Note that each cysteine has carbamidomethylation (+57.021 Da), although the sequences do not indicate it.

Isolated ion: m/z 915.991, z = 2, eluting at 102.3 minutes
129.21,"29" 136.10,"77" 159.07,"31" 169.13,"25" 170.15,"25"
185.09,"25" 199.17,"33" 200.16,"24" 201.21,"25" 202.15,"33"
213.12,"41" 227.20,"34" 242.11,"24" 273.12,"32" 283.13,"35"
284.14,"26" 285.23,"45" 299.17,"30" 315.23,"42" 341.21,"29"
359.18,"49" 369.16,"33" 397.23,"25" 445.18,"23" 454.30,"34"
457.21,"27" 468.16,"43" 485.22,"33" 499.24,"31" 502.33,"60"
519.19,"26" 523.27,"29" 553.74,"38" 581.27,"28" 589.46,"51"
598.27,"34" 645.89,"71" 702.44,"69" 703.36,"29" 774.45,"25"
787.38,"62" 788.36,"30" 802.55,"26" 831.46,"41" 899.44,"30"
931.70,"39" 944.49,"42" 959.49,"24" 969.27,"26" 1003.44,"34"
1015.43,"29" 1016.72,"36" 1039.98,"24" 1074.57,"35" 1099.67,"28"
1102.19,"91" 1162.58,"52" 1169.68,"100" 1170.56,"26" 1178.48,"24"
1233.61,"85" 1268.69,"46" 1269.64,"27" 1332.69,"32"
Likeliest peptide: ISNALVAM[Oxidation]AIESLGAQAR
Est. probability: 99%
Could also be: nothing close
Elemental formula: C77H135N23O26S
Calculated monoisotopic mass: 1829.9669 Da
Intensity explained: 27%
Protein match: Aspartokinase (ask, I7GFK4)
Location: 76-93
Organism: Mycolicibacterium smegmatis
Neutral mass: 1829.967 Da
Ion assignments: y(12) at 1233.61, y(7) at 702.44, y(5) at 502.33, y(11) at 1162.58, y(9) at 944.49, b(3) at 315.23, y(8) at 831.46, b(6) at 598.27, b(4)-NH3 at 369.16, y(13) at 1332.69, b(5) at 499.24, y(10) at 1015.43, y(7) isotope at 703.36, b(6)-NH3 at 581.27, b(2) at 201.21, y(4) at 445.18

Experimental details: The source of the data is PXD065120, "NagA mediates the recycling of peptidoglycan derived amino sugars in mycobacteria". The origin of the sample is Mycolicibacterium smegmatis. Conditions of this sample: material: whole cells; medium: Middlebrook 7H9; time: mid-exponential phase (OD600 0.8); genotype: nagA deletion mutant. Proteins were proteolysed with trypsin. The measurements were made on Orbitrap Fusion. Low-resolution MS/MS; allow 0.5 m/z on fragment masses.